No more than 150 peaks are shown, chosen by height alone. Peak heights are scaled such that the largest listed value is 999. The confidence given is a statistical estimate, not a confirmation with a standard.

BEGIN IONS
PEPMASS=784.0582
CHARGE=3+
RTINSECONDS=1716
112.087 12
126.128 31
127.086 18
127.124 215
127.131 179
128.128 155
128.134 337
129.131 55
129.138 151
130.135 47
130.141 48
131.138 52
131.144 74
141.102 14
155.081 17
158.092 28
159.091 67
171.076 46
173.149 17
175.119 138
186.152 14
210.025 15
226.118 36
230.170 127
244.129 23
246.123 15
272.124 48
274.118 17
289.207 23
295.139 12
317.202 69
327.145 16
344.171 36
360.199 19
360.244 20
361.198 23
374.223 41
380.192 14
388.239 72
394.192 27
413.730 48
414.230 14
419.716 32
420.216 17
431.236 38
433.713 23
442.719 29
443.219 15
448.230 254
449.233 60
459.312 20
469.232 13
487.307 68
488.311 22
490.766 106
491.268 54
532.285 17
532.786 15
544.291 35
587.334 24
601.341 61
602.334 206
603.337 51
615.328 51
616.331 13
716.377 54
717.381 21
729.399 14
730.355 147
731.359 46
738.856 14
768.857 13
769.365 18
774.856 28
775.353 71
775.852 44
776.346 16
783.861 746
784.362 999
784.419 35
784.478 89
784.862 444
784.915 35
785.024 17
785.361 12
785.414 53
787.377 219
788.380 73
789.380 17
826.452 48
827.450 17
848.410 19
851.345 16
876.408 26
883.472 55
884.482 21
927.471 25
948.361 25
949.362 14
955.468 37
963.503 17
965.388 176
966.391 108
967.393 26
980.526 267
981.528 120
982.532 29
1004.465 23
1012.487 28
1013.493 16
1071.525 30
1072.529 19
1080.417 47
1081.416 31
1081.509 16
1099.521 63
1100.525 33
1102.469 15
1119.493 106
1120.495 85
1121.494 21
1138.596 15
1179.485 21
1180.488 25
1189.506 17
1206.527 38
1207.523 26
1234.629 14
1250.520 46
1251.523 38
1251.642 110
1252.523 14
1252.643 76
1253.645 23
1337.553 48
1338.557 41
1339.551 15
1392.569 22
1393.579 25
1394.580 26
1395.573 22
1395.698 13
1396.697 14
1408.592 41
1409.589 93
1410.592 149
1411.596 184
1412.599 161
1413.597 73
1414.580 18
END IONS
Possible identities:
1. [TMT6plex]-GSP[Oxidation]GADGPAGSP[Oxidation]GTPGPQGIAGQR, probability 0.75
2. another sequence or form, probability 0.25
Measured neutral mass: 2349.153 Da
Annotated peaks:
reporter ion: 128.134
y10: 980.526
b7: 787.377
reporter ion: 127.124
reporter ion: 127.131
reporter ion: 128.128
reporter ion: 129.138
b6: 730.355
y1: 175.119
whole tag: 230.170
y10 13C: 981.528
y13: 1251.642
y10^2: 490.766
y13 13C: 1252.643
reporter ion: 131.144
b7 13C: 788.380
b11: 1099.521
y6: 601.341
y9: 883.472
reporter ion: 129.131
y10^2 13C: 491.268
reporter ion: 131.138
b5: 615.328
reporter ion: 130.141
y8^2: 413.730
y8: 826.452
internal P[Oxidation]GT: 272.124
reporter ion: 130.135
b6 13C: 731.359
b2: 374.223
y4: 431.236
b9: 955.468
internal GPA: 226.118
b4: 544.291
b11 13C: 1100.525
reporter ion: 126.128
a11: 1071.525
y10 13C2: 982.532
b10: 1012.487
y1-17: 158.092
a9: 927.471
a5: 587.334
y13 13C2: 1253.645
y9 13C: 884.482
a11 13C: 1072.529
y3: 360.199
b7-18: 769.365
y8 13C: 827.450
y10-17: 963.503
y11-18^2: 532.285
b7 13C2: 789.380
b10 13C: 1013.493
b11-18: 1081.509
y12: 1138.596
y11-18^2 13C: 532.786
internal PGPQ: 380.192
y15 13C: 1396.697
y8^2 13C: 414.230
y7: 729.399
b5 13C: 616.331
y15: 1395.698
Imm-R-17: 112.087

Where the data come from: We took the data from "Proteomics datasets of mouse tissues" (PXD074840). The sample was prepared from Mus musculus. Recorded for this sample: strain: C57BL/6N; sex: male and female mixed in TMT set. Proteolytic enzyme: trypsin. The measurements used Orbitrap Exploris 240 as the mass spectrometer and HCD for fragmentation.